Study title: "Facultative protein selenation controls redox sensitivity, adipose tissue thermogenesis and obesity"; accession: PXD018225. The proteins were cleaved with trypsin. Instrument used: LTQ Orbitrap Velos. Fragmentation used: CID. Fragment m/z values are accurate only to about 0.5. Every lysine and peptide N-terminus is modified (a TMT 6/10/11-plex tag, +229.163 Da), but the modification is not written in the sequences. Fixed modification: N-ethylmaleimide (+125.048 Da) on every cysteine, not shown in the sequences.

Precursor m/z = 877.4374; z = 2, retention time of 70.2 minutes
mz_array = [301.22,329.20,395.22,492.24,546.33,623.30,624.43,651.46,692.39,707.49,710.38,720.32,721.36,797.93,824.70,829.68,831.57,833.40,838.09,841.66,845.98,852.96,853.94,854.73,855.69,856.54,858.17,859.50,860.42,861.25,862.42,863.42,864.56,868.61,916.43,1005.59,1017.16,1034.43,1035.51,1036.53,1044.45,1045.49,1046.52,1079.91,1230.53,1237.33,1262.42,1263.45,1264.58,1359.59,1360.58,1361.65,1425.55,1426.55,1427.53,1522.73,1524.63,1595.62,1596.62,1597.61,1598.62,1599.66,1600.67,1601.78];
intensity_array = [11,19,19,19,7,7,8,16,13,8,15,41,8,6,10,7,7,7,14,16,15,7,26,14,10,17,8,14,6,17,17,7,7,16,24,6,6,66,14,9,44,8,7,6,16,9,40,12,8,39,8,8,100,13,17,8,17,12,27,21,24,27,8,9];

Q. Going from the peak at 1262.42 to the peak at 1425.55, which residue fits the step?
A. Gap 163.13: tyrosine (Y), residue mass 163.06.

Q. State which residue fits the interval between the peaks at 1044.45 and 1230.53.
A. Between the peaks lies a gap of 186.08, matching tryptophan (W), for which the residue mass is 186.08.

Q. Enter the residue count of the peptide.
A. The peptide is 11 residues long.

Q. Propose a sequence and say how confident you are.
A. VYCPVQWEYGR
Confidence in the match: 99%

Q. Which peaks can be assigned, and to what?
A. {"395.22": "y3", "710.38": "y5", "1034.43": "y8", "1262.42": "y9", "1425.55": "y10", "329.20": "b1", "492.24": "b2", "720.32": "b3", "916.43": "b5", "1044.45": "b6", "1230.53": "b7", "1359.59": "b8", "1522.73": "b9", "301.22": "a1", "692.39": "a3", "868.61": "precursor-H2O 2+", "721.36": "b3 13C", "1035.51": "y8 13C", "1045.49": "b6 13C", "1263.45": "y9 13C", "1360.58": "b8 13C", "1426.55": "y10 13C"}

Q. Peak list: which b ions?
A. b1, b2, b3, b5, b6, b7, b8 and b9.

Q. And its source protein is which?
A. Glutamine--tRNA ligase (Qars1, Q8BML9), residues 476 to 486.